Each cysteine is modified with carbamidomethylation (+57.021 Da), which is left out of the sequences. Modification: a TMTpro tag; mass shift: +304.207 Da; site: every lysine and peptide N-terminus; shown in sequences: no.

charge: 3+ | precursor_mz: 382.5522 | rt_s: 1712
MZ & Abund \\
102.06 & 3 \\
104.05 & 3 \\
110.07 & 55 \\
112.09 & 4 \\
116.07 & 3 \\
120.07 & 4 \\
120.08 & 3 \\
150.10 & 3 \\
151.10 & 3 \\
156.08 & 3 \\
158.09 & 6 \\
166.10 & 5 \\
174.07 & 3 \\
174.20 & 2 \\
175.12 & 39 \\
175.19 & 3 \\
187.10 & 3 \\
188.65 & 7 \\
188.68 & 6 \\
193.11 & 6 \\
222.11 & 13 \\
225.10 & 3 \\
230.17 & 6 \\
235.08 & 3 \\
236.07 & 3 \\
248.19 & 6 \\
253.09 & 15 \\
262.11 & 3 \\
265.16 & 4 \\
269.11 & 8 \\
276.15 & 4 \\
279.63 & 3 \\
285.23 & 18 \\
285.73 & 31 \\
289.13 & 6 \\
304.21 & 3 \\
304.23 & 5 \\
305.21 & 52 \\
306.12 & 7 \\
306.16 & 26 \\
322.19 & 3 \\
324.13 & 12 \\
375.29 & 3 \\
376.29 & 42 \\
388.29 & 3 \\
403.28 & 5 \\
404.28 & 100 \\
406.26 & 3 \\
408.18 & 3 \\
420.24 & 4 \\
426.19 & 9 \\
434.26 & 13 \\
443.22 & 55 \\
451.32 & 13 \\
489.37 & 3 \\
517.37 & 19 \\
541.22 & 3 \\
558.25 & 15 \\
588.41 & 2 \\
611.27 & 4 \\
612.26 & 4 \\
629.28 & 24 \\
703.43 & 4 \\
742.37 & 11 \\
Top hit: VIADHMR (confident)
Mods: only the fixed ones; Error: +0.0 ppm; Intensity explained: 73%; Bond coverage: 6 of 6; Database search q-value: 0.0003; Order not shown by the fragments: none
Marked peaks: 104.05 imm M | 110.07 imm H | 112.09 imm R-NH3 | 158.09 y1-NH3 | 175.12 y1 | 222.11 y3 2+ | 225.10 int. DH-CO | 253.09 int. DH | 269.11 int. HM | 279.63 y4 2+ | 289.13 y2-NH3 | 305.21 cleaved tag | 306.16 y2 | 324.13 int. ADH | 376.29 a1 | 404.28 b1 | 426.19 y3-NH3 | 443.22 y3 | 489.37 a2 | 517.37 b2 | 541.22 y4-NH3 | 558.25 y4 | 588.41 b3 | 611.27 y5-H2O | 612.26 y5-NH3 | 629.28 y5 | 703.43 b4 | 742.37 y6

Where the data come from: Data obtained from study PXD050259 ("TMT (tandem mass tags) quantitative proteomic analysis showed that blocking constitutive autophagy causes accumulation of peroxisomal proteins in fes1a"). The specimen is from Arabidopsis thaliana. Sample details: material: seedlings; medium: MS solid medium. The digesting enzyme was trypsin. Data were collected with HCD fragmentation on Q Exactive HF.